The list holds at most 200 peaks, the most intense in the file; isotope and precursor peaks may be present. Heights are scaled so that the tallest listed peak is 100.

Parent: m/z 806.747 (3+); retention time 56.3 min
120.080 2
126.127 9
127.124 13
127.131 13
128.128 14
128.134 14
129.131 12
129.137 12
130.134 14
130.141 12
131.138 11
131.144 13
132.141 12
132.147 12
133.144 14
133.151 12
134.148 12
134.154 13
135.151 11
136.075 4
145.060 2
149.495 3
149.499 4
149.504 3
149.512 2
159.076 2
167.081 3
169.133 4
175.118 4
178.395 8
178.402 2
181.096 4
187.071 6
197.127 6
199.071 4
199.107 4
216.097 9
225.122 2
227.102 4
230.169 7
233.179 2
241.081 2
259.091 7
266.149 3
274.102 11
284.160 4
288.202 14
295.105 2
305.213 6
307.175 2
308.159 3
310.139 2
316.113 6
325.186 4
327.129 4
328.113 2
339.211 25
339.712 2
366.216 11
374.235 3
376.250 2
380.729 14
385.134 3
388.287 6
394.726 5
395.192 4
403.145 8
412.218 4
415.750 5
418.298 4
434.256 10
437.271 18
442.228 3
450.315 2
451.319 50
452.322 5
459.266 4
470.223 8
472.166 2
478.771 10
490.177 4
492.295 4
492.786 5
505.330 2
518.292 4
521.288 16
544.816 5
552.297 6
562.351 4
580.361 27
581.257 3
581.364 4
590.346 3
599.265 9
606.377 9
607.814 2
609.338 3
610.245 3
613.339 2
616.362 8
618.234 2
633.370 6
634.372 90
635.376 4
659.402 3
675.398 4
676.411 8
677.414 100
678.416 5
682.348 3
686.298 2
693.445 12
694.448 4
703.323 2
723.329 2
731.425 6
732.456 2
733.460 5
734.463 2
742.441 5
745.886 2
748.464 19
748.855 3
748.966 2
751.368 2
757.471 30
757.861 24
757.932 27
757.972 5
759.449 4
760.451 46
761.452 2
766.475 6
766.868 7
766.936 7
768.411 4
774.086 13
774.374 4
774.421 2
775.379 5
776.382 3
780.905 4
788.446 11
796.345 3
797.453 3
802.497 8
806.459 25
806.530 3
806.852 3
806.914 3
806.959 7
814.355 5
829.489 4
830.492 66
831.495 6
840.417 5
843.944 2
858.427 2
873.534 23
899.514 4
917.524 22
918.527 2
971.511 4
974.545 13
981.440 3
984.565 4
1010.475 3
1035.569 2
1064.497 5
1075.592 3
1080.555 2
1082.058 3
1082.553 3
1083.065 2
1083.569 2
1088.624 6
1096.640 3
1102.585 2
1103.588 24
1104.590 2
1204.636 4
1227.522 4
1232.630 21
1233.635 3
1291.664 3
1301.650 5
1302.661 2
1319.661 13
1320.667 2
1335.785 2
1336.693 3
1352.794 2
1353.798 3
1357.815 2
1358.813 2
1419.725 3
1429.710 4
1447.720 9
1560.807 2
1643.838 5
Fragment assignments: 451.319 is y1, 580.361 is y2, 677.414 is y3, 339.211 is y3 2+, 858.427 is y4, 971.511 is y5, 434.256 is b1, 521.288 is b2, 634.372 is b3, 731.425 is b4, 830.492 is b5, 917.524 is b6, 974.545 is b7, 1103.588 is b8, 1232.630 is b9, 1319.661 is b10, 1447.720 is b11, 1560.807 is b12, 562.351 is y2-H2O, 659.402 is y3-H2O, 760.451 is y4-H3PO4, 840.417 is y4-H2O, 380.729 is y4-H3PO4 2+, 873.534 is y5-H3PO4, 437.271 is y5-H3PO4 2+, 1088.624 is y7-H3PO4, 544.816 is y7-H3PO4 2+, 609.338 is y8-H3PO4 2+, 745.886 is y11-H3PO4 2+, 843.944 is y13-H3PO4 2+, 616.362 is b3-H2O, 899.514 is b6-H2O, 1301.650 is b10-H2O, 1429.710 is b11-H2O, 1643.838 is b13-H3PO4, 606.377 is a3, 802.497 is a5, 1075.592 is a8, 1204.636 is a9, 1291.664 is a10, 1419.725 is a11, 774.086 is prec-H3PO4 3+, 145.060 is internal SG, 159.076 is internal GE-CO, 169.133 is internal PV-CO, 187.071 is internal GE, 197.127 is internal PV, 199.107 is internal PE-CO, 216.097 is internal SQ, 227.102 is internal PE, 241.081 is internal EE-H2O, 259.091 is internal EE, 266.149 is internal PVS-H2O, 274.102 is internal SGE, 284.160 is internal PVS, 295.105 is internal LT[Phospho], 316.113 is internal GEE, 403.145 is internal SGEE, 470.223 is internal PVSGE, 599.265 is internal PVSGEE, 305.213 is whole tag, 126.127 is reporter ion, 127.124 is reporter ion, 127.131 is reporter ion, 128.128 is reporter ion, 128.134 is reporter ion, 129.131 is reporter ion, 129.137 is reporter ion, 130.134 is reporter ion, 130.141 is reporter ion, 131.138 is reporter ion, 131.144 is reporter ion, 132.141 is reporter ion, 132.147 is reporter ion, 133.144 is reporter ion, 133.151 is reporter ion, 134.148 is reporter ion, 134.154 is reporter ion, 135.151 is reporter ion, 339.712 is y3 2+ isotope, 452.322 is y1 isotope, 581.364 is y2 isotope, 635.376 is b3 isotope, 678.416 is y3 isotope, 761.452 is y4-H3PO4 isotope, 774.421 is prec-H3PO4 3+ isotope, 831.495 is b5 isotope, 918.527 is b6 isotope, 1104.590 is b8 isotope, 1233.635 is b9 isotope, 1302.661 is b10-H2O isotope, 1320.667 is b10 isotope
Ranked matches:
#1 [TMTpro]-ESLPVSGEESQLT[Phospho]PEK[TMTpro]	near certain
Mods: a TMTpro tag on the N-terminus, phosphorylation on T13 and a TMTpro tag on K16 | Bond coverage: 15 of 15 | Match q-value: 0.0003 | Organism: Homo sapiens

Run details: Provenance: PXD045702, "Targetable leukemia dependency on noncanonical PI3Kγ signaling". Origin (species): Homo sapiens. Conditions of this sample: extract: phosphopeptide enrichment (Fe-NTA). The sample was digested using trypsin. MS instrument: Orbitrap Fusion Lumos | fragmentation: HCD.